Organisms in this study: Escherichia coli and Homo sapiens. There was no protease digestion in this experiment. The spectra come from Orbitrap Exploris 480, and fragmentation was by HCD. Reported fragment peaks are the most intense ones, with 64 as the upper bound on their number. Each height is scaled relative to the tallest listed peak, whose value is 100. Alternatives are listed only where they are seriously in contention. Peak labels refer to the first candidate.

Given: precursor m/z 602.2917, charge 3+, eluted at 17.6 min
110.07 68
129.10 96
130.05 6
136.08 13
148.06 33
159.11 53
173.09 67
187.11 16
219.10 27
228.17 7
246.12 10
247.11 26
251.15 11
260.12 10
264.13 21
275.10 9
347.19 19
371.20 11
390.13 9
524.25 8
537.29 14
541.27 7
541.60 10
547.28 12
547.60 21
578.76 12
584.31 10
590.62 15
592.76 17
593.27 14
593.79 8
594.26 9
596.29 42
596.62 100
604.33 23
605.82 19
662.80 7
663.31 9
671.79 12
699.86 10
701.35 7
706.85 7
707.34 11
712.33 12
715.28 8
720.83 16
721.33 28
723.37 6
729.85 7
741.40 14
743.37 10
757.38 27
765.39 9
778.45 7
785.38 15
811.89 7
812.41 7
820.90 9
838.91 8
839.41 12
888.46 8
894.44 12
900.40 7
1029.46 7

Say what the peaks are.
148.06 = y1+ +E | 219.10 = y2+ +A | 347.19 = y3+ +K | 604.33 = y6+ +GTV | 741.40 = y7+ +H | 371.20 = y7++ | 888.46 = y8+ +F | 537.29 = y10++ +GK | 605.82 = y11++ +H | 699.86 = y13++ +ST | 757.38 = y14++ +D | 838.91 = y15++ +Y | 729.85 = b13++ | 130.05 = y1-H2O+ | 723.37 = y7-H2O+ | 275.10 = b2-NH3+ | 390.13 = b3-NH3+ | 715.28 = b6-NH3+ | 900.40 = b8-NH3+ | 592.76 = b10-NH3++ | 671.79 = b12-NH3++ | 720.83 = b13-H2O++ | 721.33 = b13-NH3++ | 785.38 = b14-NH3++ | 820.90 = b15-NH3++ | 264.13 = a2+ | 596.29 = prec-H2O+++ | 596.62 = prec-NH3+++ | 228.17 = VK internal | 110.07 = imm H | 136.08 = imm Y | 839.41 = y15++ iso1

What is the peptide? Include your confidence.
QYDSTHGKFHGTVKAE (0.99)

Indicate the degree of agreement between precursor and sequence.
The theoretical value, m/z 602.2919, yields a relative error of -0.4 ppm.

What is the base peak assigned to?
m/z 596.62 is assigned as prec-NH3+++, that is, the whole peptide after loss of ammonia.